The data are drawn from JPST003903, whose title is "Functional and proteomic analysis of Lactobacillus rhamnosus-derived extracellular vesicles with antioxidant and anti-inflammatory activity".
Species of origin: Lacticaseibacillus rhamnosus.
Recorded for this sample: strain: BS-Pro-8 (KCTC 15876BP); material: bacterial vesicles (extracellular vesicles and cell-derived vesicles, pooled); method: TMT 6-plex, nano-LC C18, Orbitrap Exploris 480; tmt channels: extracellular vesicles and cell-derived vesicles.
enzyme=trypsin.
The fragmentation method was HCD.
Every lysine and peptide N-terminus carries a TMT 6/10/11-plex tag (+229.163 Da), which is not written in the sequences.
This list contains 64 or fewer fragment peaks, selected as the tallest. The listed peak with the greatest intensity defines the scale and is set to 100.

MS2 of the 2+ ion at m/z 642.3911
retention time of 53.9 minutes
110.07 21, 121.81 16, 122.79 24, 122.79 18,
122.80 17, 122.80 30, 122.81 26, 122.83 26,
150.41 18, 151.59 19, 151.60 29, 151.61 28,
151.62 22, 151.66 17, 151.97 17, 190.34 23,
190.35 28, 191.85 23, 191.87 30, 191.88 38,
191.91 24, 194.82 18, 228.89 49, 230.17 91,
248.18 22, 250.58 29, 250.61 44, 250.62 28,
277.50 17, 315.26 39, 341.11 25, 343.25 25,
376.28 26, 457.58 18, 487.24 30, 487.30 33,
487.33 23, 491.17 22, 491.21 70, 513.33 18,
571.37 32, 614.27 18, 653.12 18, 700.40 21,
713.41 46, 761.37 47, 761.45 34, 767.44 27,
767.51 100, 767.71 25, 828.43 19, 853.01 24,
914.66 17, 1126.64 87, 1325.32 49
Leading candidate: IIDEAHK
Confidence: high, 90%
PTMs: only the fixed ones; Chemical formula: C52[13C]8H100N12[15N]2O16; Calculated mass: 1282.7651 Da; Error: +2.0 ppm; Backbone bonds with an ion: 5 of 6; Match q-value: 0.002; Order taken from the database: I2-D3
Fragment annotation: imm(H) = 110.07, intact tag = 230.17, a1 = 315.26, b1 = 343.25, y1 = 376.28, y2 = 513.33, b3 = 571.37, b4 = 700.40, y4 = 713.41